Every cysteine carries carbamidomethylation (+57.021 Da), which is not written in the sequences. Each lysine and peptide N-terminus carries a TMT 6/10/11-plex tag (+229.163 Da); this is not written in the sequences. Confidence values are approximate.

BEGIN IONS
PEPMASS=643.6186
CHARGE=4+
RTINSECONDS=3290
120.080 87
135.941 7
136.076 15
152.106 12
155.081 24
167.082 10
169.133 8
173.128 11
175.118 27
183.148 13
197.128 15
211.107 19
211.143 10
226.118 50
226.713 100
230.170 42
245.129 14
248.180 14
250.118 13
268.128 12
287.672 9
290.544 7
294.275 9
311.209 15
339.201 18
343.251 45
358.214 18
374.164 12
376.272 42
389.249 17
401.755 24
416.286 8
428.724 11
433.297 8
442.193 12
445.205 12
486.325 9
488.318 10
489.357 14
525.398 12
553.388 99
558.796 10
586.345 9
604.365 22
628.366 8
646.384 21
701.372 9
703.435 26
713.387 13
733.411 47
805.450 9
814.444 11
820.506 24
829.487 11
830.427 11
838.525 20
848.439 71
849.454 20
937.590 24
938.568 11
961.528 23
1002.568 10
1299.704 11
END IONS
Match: LPIPSTVFSTPGALIDSGTVITR
Confidence in the match: 99%
Mods: only the fixed ones; Formula: C114[13C]4H196N27[15N]O35; Mass error: -2.7 ppm; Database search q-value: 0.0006; Precursor neutral mass: 2570.445 Da; Order taken from the database: P2-I3, P4-T6, F8-T10, P11-L14, G18-T19, I21-T22
Annotated peaks: 120.080 (immonium F) | 155.081 (internal PG) | 175.118 (y1) | 183.148 (internal PI-CO) | 211.143 (internal PI) | 226.118 (internal PGA) | 230.170 (whole tag) | 339.201 (internal PGAL) | 343.251 (b1) | 358.214 (y7-H2O++) | 389.249 (y3) | 488.318 (y4) | 525.398 (a3) | 553.388 (b3) | 628.366 (y6-H2O) | 646.384 (y6) | 733.411 (y7) | 820.506 (b6-H2O) | 830.427 (y8-H2O) | 838.525 (b6) | 848.439 (y8) | 849.454 (y8 isotope) | 937.590 (b7) | 961.528 (y9) | 1299.704 (y13)

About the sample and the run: Source species: Arabidopsis thaliana. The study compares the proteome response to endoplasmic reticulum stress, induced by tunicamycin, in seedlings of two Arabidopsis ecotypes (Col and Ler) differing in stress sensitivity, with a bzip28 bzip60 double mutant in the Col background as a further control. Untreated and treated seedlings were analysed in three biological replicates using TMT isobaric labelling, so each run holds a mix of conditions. Conditions of this sample: material: whole seedlings. For digestion, trypsin was used. The instrument was Q Exactive, and the fragmentation method was HCD.